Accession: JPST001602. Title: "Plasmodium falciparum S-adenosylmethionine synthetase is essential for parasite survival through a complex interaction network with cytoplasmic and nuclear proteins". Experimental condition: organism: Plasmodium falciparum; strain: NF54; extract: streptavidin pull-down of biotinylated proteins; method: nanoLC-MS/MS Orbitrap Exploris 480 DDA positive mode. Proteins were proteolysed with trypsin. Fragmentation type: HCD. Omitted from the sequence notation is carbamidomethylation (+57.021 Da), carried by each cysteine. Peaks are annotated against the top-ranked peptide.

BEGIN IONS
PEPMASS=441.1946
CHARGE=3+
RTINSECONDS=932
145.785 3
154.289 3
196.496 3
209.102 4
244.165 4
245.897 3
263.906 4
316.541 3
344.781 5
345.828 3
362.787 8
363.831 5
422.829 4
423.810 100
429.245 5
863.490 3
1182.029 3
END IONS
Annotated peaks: 244.165 y2 +PK, 429.245 y4 +NA, 209.102 b2 +AH
Best hit: AHCTEYMNAPK
Match probability: 90%
PTMs: only the fixed ones
Chemical formula: C55H84N16O18S2
Mass error: +2.2 ppm
Matched intensity: 8%
Cleavages seen: 3 of 10
Order not shown by the fragments: A1-H2, C3-M7, N8-A9, P10-K11